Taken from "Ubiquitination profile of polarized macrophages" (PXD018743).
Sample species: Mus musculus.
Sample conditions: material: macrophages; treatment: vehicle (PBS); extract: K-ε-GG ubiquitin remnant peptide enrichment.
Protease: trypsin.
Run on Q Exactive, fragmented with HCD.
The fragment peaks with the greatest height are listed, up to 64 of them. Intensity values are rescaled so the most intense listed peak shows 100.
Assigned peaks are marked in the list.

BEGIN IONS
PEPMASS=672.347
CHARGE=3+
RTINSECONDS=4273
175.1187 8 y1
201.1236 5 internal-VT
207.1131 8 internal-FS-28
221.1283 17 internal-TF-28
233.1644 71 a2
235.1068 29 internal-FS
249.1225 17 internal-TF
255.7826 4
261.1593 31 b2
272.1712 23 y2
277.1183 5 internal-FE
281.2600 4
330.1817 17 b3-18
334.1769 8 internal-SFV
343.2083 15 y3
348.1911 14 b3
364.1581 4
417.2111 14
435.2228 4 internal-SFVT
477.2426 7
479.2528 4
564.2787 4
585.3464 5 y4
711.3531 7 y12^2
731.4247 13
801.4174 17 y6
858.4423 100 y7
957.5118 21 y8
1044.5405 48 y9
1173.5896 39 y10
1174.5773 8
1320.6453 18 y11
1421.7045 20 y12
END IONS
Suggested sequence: LFSFVTFESVGESK[GG]APR
Match confidence: 0.99
Modified residues: a diglycine remnant of ubiquitin on K14; Chemical formula: C92H139N23O28; Matched intensity: 90%; Cleavages seen: 13 of 16; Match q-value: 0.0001; From protein: Exportin-5 (Xpo5, Q924C1); Protein positions: 577-593; Organism: Mus musculus; Precursor neutral mass: 2014.019 Da; Order not shown by the fragments: L1-F2, F4-V5, E12-S13